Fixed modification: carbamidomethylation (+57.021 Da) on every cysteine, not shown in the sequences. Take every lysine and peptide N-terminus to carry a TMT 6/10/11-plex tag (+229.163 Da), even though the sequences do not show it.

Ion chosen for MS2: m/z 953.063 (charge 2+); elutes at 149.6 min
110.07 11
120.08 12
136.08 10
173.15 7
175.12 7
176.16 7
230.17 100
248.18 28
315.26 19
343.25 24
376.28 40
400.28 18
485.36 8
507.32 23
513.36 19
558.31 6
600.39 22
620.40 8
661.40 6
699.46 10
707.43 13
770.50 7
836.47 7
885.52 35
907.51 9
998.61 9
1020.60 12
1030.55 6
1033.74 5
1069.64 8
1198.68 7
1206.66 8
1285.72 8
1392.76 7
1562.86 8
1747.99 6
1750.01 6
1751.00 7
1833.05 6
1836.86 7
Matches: {"IGLSVADLAESIMK": 0.99}
Chemical formula: C79[13C]8H151N17[15N]2O25S
Theoretical neutral mass: 1904.1058 Da
Backbone bonds with an ion: 13 of 13
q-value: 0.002
Species: Mus musculus
Precursor neutral mass: 1904.111 Da
Order not fixed by the main ion series: none
Peak annotations: {"y1": 376.28, "y2": 507.32, "y3": 620.40, "y4": 707.43, "y5": 836.47, "y6": 907.51, "y7": 1020.60, "y9": 1206.66, "y11": 1392.76, "y13": 1562.86, "b1": 343.25, "b2": 400.28, "b3": 513.36, "b4": 600.39, "b5": 699.46, "b6": 770.50, "b7": 885.52, "b8": 998.61, "b9": 1069.64, "b10": 1198.68, "b11": 1285.72, "a1": 315.26, "a3": 485.36, "cleaved tag": 230.17}

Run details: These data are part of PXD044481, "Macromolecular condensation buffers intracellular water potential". Organism(s): Mus musculus. Sample conditions: material: primary lung fibroblasts; tmt channels: control, hypoosmotic, hyperosmotic, low temperature, high temperature (duplicates) mixed in one run. The proteins had been digested by trypsin. Setup: Q Exactive, HCD.